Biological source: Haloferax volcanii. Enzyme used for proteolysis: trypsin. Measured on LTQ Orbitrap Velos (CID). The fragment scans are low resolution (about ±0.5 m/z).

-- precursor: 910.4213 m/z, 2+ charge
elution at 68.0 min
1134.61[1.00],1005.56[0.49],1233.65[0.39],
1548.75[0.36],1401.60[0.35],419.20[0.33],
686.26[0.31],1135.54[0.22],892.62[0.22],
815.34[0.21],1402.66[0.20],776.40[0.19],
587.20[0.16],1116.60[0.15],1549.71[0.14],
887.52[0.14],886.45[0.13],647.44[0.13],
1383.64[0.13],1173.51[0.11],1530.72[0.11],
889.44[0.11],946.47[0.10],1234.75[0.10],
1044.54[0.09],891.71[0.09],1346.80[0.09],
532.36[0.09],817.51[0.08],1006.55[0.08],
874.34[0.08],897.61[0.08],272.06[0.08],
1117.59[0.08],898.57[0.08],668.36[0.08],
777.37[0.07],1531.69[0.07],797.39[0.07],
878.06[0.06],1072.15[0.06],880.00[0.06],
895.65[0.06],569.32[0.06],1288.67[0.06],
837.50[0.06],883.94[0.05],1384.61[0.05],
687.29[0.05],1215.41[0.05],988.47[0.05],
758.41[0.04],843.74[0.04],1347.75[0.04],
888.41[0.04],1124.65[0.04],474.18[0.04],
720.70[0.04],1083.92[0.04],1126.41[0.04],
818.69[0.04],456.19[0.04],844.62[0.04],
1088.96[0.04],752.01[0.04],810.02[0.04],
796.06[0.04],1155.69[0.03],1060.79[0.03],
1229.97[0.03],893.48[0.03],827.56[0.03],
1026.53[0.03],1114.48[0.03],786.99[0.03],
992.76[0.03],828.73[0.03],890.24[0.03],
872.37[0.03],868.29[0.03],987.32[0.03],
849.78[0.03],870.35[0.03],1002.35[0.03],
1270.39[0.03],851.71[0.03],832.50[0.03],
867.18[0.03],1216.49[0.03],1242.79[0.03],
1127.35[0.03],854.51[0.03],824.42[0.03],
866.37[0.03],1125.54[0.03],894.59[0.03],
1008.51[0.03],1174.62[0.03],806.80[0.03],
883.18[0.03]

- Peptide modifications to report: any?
  None to report.

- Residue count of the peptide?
  16 residues in total.

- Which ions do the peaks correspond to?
  y9 = 1134.61; y8 = 1005.56; y10 = 1233.65; b14 = 1548.75; b13 = 1401.60; y3 = 419.20; b7 = 686.26; y9 isotope = 1135.54; b8 = 815.34; b13 isotope = 1402.66; y6 = 776.40; b6 = 587.20; y9-H2O = 1116.60; b14 isotope = 1549.71; y7-NH3 = 887.52; y7-H2O = 886.45; y5 = 647.44; b13-H2O = 1383.64; b11 = 1173.51; b14-H2O = 1530.72; y10 isotope = 1234.75; b10 = 1044.54; y11 = 1346.80; y4 = 532.36; y14++ = 817.51; y8 isotope = 1006.55; y2 = 272.06; b7-H2O = 668.36; y6 isotope = 777.37; b8-H2O = 797.39; b6-H2O = 569.32; b12 = 1288.67; b7 isotope = 687.29; y8-NH3 = 988.47; y6-H2O = 758.41; y11 isotope = 1347.75; b5 = 474.18; b5-H2O = 456.19; b10-H2O = 1026.53; b11 isotope = 1174.62

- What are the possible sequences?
  1. DADGDLVETQEDLFPR, 0.99

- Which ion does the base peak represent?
  m/z 1134.61 is due to y9, that is, the last 9 residues (ETQEDLFPR), charge 1+.

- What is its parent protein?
  Vitamin B12-dependent ribonucleotide reductase (JK351_13515, A0A8T5CFG5), residues 44 to 59; number of other genes with the same peptide: 1.